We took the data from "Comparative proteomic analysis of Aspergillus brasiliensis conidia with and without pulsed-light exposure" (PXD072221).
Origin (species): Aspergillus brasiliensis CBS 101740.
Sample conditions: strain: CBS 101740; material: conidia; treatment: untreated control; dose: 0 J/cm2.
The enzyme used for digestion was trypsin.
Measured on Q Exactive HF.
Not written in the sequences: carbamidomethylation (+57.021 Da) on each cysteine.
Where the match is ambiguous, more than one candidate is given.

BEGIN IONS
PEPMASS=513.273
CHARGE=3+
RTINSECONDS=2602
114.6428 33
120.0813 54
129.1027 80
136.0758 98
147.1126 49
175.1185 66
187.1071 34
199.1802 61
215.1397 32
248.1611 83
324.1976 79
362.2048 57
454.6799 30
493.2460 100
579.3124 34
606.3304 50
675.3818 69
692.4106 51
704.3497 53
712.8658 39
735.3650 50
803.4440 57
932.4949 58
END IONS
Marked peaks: 129.1027 y1-18 | 136.0758 immonium Y | 147.1126 y1 | 199.1802 a2 | 248.1611 y2 | 362.2048 y3 | 493.2460 y4 | 606.3304 y5 | 675.3818 b5 | 704.3497 y11-17^2 | 712.8658 y11^2 | 803.4440 b6 | 932.4949 b7
Assignment: LLREYQELMNTK
Match confidence: 0.99
Not ruled out: -
Mods: none
Calculated mass: 1536.7970 Da
Cleavages seen: 8 of 11
Protein: Keratin, type II cytoskeletal 5 (KRT5, P13647)
Residues: 449-460
Taxon: Homo sapiens
Observed mass: 1536.797 Da